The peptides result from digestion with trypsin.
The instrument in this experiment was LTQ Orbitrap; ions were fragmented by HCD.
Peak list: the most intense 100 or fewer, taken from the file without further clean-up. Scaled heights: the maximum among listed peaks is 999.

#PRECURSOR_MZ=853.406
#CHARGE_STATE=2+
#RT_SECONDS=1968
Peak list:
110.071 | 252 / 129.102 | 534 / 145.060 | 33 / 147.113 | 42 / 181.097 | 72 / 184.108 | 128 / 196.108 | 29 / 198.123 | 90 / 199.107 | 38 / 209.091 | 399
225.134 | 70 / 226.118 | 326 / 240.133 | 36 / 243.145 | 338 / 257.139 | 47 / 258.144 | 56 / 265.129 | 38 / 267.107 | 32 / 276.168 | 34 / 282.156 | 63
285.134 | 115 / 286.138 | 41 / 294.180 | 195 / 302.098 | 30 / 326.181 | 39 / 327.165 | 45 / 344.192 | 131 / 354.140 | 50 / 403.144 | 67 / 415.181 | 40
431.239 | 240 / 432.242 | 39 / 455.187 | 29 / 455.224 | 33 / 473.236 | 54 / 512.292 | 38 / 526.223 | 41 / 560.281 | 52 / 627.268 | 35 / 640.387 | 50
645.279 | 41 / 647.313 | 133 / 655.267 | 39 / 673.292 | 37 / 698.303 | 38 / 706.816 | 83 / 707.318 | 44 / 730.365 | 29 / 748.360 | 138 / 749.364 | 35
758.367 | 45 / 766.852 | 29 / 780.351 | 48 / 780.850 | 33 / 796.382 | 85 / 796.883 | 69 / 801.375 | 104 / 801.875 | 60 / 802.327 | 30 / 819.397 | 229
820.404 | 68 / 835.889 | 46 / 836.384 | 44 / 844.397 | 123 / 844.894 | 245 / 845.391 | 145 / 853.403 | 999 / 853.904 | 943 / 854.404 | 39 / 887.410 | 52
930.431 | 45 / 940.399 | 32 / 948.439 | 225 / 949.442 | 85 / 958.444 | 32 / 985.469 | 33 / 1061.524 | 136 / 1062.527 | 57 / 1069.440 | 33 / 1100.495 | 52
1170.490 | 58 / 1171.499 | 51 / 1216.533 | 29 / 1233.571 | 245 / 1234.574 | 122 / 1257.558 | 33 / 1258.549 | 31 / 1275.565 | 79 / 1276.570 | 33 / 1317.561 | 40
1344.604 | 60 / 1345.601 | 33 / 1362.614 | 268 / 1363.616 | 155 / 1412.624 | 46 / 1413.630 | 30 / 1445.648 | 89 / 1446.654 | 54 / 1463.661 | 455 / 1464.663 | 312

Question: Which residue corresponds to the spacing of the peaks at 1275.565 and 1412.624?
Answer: With a residue mass of 137.059, histidine (H) matches the gap of 137.059.

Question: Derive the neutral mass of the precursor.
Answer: The value is 1704.797 Da, the product of (m/z − 1.00728) and 2.

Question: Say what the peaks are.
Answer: y1 (147.113) | y2 (294.180) | y3 (431.239) | y4 (560.281) | y5 (647.313) | y6 (748.360) | y7 (819.397) | y8 (948.439) | y9 (1061.524) | y10 (1233.571) | y11 (1362.614) | y12 (1463.661) | y13++ (796.382) | b2 (243.145) | b3 (344.192) | b4 (473.236) | b5 (645.279) | b6 (758.367) | b7 (887.410) | b8 (958.444) | b11 (1275.565) | b12 (1412.624) | b12++ (706.816) | b13++ (780.351) | y1-H2O (129.102) | y2-H2O (276.168) | y8-H2O (930.431) | y11-H2O (1344.604) | y11-NH3++ (673.292) | y12-H2O (1445.648) | b2-H2O (225.134) | b2-NH3 (226.118) | b3-H2O (326.181) | b3-NH3 (327.165) | b4-H2O (455.224) | b5-H2O (627.268) | b11-H2O (1257.558) | b12-NH3++ (698.303) | p-H2O++ (844.397) | p-NH3++ (844.894) | p++ (853.403) | internal HF-CO (257.139) | internal D(cam)L-CO (258.144) | internal EH (267.107) | internal HF (285.134) | internal D(cam)L (286.138) | internal ED(cam) (302.098) | internal SEH (354.140) | internal TED(cam) (403.144) | internal ED(cam)L (415.181) | internal TSEH (455.187) | imm H (110.071) | y3 isotope (432.242) | b12++ isotope (707.318) | y6 isotope (749.364) | b13++ isotope (780.850) | y13++ isotope (796.883) | y7 isotope (820.404) | p-NH3++ isotope (845.391) | p++ isotope (853.904) | p++ 2nd isotope (854.404) | y8 isotope (949.442) | y9 isotope (1062.527) | y10 isotope (1234.574) | b11 isotope (1276.570) | y11-H2O isotope (1345.601) | y11 isotope (1363.616) | b12 isotope (1413.630) | y12-H2O isotope (1446.654) | y12 isotope (1464.663)

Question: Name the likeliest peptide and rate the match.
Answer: NKTED(cam)LEATSEHFK
Match confidence: 0.90

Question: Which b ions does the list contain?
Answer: b2, b3, b4, b5, b6, b7, b8, b11, b12 and b13.

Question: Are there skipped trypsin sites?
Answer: missed=1; after K2.

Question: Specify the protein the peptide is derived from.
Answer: Vesicle-associated membrane protein 8 (VAMP8, Q9BV40), residues 46 to 59.